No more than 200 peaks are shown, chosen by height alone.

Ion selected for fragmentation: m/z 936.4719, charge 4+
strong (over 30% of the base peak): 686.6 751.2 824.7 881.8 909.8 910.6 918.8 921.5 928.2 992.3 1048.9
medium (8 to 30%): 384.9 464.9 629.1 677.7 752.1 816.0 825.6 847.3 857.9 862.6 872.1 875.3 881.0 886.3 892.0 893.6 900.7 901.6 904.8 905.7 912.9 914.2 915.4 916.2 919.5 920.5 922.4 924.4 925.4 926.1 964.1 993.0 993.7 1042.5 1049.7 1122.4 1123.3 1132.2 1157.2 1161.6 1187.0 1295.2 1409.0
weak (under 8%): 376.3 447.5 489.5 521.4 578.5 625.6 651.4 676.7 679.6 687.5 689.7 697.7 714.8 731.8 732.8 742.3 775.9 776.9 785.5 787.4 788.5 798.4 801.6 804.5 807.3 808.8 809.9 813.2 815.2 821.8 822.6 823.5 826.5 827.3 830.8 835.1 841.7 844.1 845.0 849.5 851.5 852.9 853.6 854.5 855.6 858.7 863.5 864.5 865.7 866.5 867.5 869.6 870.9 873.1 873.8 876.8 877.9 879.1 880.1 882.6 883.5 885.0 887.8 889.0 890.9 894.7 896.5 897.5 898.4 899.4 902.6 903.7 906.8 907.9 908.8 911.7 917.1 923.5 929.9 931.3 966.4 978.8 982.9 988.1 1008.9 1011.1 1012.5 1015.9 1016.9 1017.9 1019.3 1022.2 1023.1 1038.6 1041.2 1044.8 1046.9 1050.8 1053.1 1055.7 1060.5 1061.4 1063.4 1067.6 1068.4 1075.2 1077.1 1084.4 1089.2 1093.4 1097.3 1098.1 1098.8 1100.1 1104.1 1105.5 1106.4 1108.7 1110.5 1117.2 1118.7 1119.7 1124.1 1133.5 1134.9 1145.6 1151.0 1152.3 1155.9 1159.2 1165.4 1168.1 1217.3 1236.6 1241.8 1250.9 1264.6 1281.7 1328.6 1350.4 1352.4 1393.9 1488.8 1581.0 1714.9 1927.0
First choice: FQSSAVMALQEASEAYLVGLFEDTNLC(cam)AIHAK(tmt)
Estimated confidence: secure, 99%
PTMs: carbamidomethylation on C27 and a TMT 6/10/11-plex tag on K32
Formula: C163[13C]4H261N40[15N]O52S2
Monoisotopic mass: 3741.8585 Da
Mass error: -0.0 ppm
Share of listed intensity explained: 26%
Backbone bonds with an ion: 14 of 31
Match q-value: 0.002
Matched peaks:
y1 376.3
y5++ 384.9
y2 447.5
y6++ 464.9
y9++ 629.1
y16+++ 677.7
y10++ 686.6
b7 751.2
b7 isotope 752.1
y12++ 824.7
b16++ 857.9
y13++ 881.0
y14++ 909.8
b17++ 914.2
b19++ 992.3
b20++ 1048.9
b10 1063.4
b21++ 1122.4
b22++ 1187.0

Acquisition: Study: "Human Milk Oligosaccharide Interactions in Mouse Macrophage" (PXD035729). Species: Mus musculus. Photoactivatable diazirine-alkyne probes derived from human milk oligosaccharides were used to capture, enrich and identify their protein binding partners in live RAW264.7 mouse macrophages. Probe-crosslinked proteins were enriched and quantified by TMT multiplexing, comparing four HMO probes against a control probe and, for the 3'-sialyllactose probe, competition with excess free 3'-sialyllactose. Conditions of this sample: strain: RAW 264.7; material: macrophage cells; extract: streptavidin enrichment of probe-crosslinked proteins. The enzyme used for digestion was trypsin. The fragments were produced by CID. Fragments were measured at unit resolution, so match them within 0.5 m/z.